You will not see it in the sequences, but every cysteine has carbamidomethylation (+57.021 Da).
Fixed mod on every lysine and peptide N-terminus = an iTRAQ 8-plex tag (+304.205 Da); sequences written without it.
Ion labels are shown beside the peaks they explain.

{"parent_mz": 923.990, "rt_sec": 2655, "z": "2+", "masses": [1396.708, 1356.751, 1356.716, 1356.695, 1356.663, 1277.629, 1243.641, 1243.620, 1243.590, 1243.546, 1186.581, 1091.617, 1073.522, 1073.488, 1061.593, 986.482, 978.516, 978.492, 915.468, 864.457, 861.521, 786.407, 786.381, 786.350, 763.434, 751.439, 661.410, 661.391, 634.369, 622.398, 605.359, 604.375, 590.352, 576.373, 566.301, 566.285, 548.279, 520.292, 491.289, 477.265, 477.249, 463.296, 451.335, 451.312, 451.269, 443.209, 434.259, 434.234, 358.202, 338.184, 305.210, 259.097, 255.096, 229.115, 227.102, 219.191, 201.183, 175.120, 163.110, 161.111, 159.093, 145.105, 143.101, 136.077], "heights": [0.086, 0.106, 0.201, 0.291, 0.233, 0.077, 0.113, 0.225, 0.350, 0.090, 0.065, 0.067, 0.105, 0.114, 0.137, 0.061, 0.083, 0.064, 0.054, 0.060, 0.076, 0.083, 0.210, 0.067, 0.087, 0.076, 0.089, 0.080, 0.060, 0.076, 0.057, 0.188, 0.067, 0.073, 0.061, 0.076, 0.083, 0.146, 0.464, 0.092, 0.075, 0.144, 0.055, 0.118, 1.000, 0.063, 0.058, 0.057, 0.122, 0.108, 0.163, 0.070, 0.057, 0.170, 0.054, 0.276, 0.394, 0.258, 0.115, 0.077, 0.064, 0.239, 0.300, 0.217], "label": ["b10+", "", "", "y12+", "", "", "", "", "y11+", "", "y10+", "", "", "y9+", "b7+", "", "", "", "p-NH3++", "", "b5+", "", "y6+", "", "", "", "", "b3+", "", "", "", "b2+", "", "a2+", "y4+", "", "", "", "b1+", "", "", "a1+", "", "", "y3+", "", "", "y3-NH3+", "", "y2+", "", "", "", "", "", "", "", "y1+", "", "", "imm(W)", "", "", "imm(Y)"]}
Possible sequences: {"WLGLSAEYGN[Deamidated]LYR": "99%"}
Molecular formula: C79[13C]7H127N20[15N]O24; Calculated monoisotopic mass: 1845.9568 Da; Explained intensity: 45%; Backbone bonds with an ion: 10 of 12; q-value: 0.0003; Order taken from the database: A6-E7, Y8-G9

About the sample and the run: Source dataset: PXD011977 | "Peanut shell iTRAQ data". Species of origin: Arachis hypogaea. Experimental condition: run type: fraction series; material: shell; extract: high-pH reversed-phase peptide fraction; itraq channels: mixed treatment conditions. The digest was prepared with trypsin. Instrument for these spectra: TripleTOF 5600.